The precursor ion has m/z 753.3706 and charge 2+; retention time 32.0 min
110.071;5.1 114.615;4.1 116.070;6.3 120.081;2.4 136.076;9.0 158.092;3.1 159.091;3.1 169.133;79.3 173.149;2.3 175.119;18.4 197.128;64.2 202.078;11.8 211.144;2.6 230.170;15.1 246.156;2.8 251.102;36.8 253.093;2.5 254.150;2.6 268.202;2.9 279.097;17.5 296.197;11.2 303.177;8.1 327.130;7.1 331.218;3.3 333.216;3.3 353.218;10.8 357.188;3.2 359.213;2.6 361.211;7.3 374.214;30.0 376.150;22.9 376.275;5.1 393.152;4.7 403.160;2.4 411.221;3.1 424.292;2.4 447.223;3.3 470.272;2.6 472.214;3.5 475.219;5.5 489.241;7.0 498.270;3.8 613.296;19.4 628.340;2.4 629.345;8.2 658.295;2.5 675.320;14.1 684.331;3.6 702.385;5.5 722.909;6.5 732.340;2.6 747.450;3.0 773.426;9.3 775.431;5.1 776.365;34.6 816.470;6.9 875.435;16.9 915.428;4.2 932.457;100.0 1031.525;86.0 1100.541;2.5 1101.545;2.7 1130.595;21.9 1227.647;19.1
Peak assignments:
- 175.119: y(1) +R
- 246.156: y(2) +A
- 374.214: y(3) +Q
- 489.241: y(4) +D
- 675.320: y(5) +W
- 776.365: y(6) +T
- 875.435: y(7) +V
- 932.457: y(8) +G
- 1031.525: y(9) +V
- 1130.595: y(10) +V
- 1227.647: y(11) +P
- 279.097: b(2) +DY
- 376.150: b(3) +P
- 475.219: b(4) +V
- 158.092: y(1)-NH3
- 357.188: y(3)-NH3
- 472.214: y(4)-NH3
- 658.295: y(5)-NH3
- 915.428: y(8)-NH3
- 613.296: b(6)-H2O
- 251.102: a(2)
- 447.223: a(4)
- 169.133: int PV-CO
- 197.128: int PV
- 296.197: int PVV
- 353.218: int PVVG
- 403.160: int TWD
- 136.076: immonium Y
- 159.091: immonium W
Shortlist:
1. DYPVVGVTWDQAR, 0.99
Chemical formula: C68H100N18O21
Calculated monoisotopic mass: 1504.7310 Da
Mass error: -2.9 ppm
Share of listed intensity explained: 79%
Cleavages seen: 11 of 12
Order not shown by the fragments: D1-Y2

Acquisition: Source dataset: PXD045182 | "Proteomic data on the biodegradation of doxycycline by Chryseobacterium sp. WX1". Material from Chryseobacterium sp. P567 was analysed. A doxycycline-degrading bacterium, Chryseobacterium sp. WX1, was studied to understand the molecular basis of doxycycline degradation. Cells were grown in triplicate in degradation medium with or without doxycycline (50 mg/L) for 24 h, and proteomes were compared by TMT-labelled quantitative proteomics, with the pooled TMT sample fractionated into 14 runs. Experimental condition: strain: WX1; material: cells; time: 24 h; medium: doxycycline degradation medium. The digesting enzyme was trypsin. Acquisition details: instrument Orbitrap Exploris 480, fragmentation HCD.